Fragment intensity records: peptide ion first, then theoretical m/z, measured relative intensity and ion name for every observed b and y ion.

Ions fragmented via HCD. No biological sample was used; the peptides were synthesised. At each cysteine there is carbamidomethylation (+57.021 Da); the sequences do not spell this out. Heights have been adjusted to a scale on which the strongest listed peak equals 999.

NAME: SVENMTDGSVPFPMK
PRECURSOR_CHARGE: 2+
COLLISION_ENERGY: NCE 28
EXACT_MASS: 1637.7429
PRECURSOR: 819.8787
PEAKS
147.113   100 "y1" / 187.108   290 "b2" / 278.153   50 "y2" / 316.150   110 "b3" / 375.206   679 "y3" /
430.193   140 "b4" / 522.274   70 "y4" / 561.234   160 "b5" / 619.327   999 "y5" / 662.281   30 "b6" /
726.828   20 "y13++" / 805.428   20 "y7" / 862.449   300 "y8" / 977.476   300 "y9" / 1078.524   599 "y10" /
1209.564   180 "y11" / 1323.607   160 "y12" / 1452.650   90 "y13"

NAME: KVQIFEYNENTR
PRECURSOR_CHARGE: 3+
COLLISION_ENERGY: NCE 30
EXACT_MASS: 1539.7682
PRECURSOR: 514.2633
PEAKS
175.119   111 "y1" / 228.171   22 "b2" / 276.167   111 "y2" / 308.694   44 "b5++" / 317.151   55 "y5++" /
356.229   200 "b3" / 390.210   488 "y3" / 398.683   89 "y6++" / 469.313   799 "b4" / 519.252   655 "y4" /
536.738   22 "y8++" / 576.290   22 "b9++" / 616.382   344 "b5" / 633.295   999 "y5" / 745.424   710 "b6" /
796.358   466 "y6" / 908.488   67 "b7" / 925.401   166 "y7" / 1022.531   33 "b8" / 1072.469   22 "y8"

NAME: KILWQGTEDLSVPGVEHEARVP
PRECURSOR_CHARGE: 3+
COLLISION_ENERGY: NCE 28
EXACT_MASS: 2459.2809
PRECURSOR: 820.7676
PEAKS
116.071   48 "y1" / 354.693   79 "y6++" / 355.270   63 "b3" / 442.277   32 "y4" / 545.786   999 "y10++" /
571.320   63 "y5" / 595.320   79 "y11++" / 636.335   48 "b11++" / 708.379   143 "y6" / 837.421   95 "y7" /
896.447   79 "y17++" / 956.520   48 "b8" / 993.511   79 "y9" / 1053.516   48 "y19++" / 1071.547   79 "b9" /
1090.564   619 "y10" / 1110.058   48 "y20++" / 1271.663   63 "b11" / 1370.731   79 "b12"

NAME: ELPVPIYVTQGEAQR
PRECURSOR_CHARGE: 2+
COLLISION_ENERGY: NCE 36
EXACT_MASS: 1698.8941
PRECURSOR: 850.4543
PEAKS
175.119   70 "y1" / 243.134   280 "b2" / 303.178   10 "y2" / 340.187   130 "b3" / 374.215   270 "y3" /
439.255   10 "b4" / 503.257   20 "y4" / 560.279   100 "y5" / 631.330   20 "y11++" / 688.337   80 "y6" /
789.385   320 "y7" / 888.453   240 "y8" / 1051.517   440 "y9" / 1164.601   80 "y10" / 1261.654   999 "y11" /
1360.722   40 "y12" / 1457.775   70 "y13"

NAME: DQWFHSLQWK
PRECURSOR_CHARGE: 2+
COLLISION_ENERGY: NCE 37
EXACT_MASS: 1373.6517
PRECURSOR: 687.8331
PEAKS
147.113   290 "y1" / 244.093   999 "b2" / 333.192   410 "y2" / 399.716   90 "y6++" / 430.172   260 "b3" /
461.251   100 "y3" / 473.251   40 "y7++" / 566.290   30 "y8++" / 574.335   130 "y4" / 577.241   50 "b4" /
661.367   280 "y5" / 714.299   100 "b5" / 798.426   340 "y6" / 801.331   120 "b6" / 914.416   60 "b7" /
945.494   220 "y7" / 1042.474   70 "b8" / 1131.573   80 "y8"